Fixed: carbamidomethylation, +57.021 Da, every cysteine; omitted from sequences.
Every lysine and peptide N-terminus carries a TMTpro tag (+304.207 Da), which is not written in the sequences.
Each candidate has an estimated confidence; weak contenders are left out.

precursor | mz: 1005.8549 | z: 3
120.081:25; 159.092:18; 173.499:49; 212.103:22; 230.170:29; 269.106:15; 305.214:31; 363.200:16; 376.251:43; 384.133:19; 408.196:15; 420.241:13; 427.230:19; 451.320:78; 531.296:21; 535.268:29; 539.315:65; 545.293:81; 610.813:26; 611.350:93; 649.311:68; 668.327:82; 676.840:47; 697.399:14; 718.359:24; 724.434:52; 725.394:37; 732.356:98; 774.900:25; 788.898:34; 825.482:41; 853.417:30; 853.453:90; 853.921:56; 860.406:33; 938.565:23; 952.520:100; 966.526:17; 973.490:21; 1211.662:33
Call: AYWQVHMDQLEVGSELTLCK
Est. probability: 99%
Error: -2.1 ppm | Share of listed intensity explained: 71% | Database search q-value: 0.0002 | From protein: Cathepsin D (Ctsd, P24268) | Organism: Rattus norvegicus | Order not fixed by the main ion series: G13-E15
Explained peaks:
| m/z | ion |
|---|---|
| 451.32 | y1 +K |
| 611.35 | y2 +C |
| 724.43 | y3 +L |
| 825.48 | y4 +T |
| 938.57 | y5 +L |
| 1211.66 | y8 +GSE |
| 376.25 | b1 +A |
| 539.32 | b2 +Y |
| 725.39 | b3 +W |
| 853.45 | b4 +Q |
| 952.52 | b5 +V |
| 545.29 | b6²⁺ +H |
| 610.81 | b7²⁺ +M |
| 668.33 | b8²⁺ +D |
| 732.36 | b9²⁺ +Q |
| 788.90 | b10²⁺ +L |
| 853.42 | b11²⁺ +E |
| 697.40 | a3 |
| 269.11 | int HM |
| 384.13 | int HMD |
| 159.09 | W immonium |
| 305.21 | whole tag |
| 853.92 | b11²⁺ M+1 |

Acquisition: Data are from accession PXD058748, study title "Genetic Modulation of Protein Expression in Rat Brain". Species: Rattus norvegicus. Recorded for this sample: material: whole brain. The digesting enzyme was trypsin. Setup: Orbitrap Fusion, HCD.